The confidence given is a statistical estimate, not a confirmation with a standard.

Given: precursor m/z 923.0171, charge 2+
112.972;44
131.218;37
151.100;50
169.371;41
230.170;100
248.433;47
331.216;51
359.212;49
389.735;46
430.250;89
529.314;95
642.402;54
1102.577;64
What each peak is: 1102.58: y11 | 359.21: b1 +[+229.1629]-E | 430.25: b2 +A | 529.31: b3 +V | 642.40: b4 +I | 331.22: a1 | 230.17: intact tag
Top candidate: [+229.1629]-EAVITPVASATQSVSR
Est. probability: 0.90
Calculated mass: 1844.0206 Da; Precursor error: -0.5 ppm; Intensity explained: 65%; Bonds covered: 5 of 15; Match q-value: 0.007; Protein's organism: Homo sapiens

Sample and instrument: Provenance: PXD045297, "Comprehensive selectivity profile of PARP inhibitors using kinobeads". Source species: Homo sapiens. Sample details: material: lysate mix of HEK293, K-562, HepG2 cells and placenta; method: kinobeads pull-down, TMT labelled. Proteins were digested with trypsin.